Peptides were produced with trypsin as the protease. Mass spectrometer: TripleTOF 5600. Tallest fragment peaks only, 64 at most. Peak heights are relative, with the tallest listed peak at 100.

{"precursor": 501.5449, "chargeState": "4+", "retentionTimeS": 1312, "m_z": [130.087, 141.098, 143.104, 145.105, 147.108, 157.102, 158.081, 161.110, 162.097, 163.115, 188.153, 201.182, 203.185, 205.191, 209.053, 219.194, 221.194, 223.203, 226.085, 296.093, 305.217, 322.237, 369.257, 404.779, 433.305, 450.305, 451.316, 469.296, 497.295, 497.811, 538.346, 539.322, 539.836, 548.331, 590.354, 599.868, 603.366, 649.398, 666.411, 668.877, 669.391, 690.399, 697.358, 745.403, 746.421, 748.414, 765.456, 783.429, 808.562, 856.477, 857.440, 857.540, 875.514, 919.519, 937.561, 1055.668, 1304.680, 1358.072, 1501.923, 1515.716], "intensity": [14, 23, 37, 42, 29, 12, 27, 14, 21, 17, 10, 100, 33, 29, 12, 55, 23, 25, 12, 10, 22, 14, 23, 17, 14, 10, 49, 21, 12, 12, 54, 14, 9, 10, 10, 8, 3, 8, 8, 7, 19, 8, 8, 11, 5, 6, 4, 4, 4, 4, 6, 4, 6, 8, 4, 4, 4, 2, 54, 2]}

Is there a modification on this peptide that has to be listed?
The answer is yes: an iTRAQ 8-plex tag on the N-terminus, an iTRAQ 8-plex tag on K1 and an iTRAQ 8-plex tag on K10.

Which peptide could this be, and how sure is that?
[+304.2054]-K[+304.2054]AEGTQNQSK[+304.2054], probability 0.99

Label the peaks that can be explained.
538.346 y2, 451.316 y1, 369.257 b1++, 469.296 b3++, 669.391 b7++, 404.779 b2++, 433.305 y1-H2O, 539.322 b5-H2O++, 497.811 b4++, 497.295 p-NH3++++, 548.331 b5++, 666.411 y3, 808.562 b2, 603.366 b6-H2O++

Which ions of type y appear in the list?
y1, y2 and y3.

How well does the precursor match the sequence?
The error is -3.5 ppm relative to the theoretical m/z of 501.5467.

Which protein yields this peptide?
Ribosome-binding protein 1 (RRBP1, Q9P2E9), residues 201 to 210.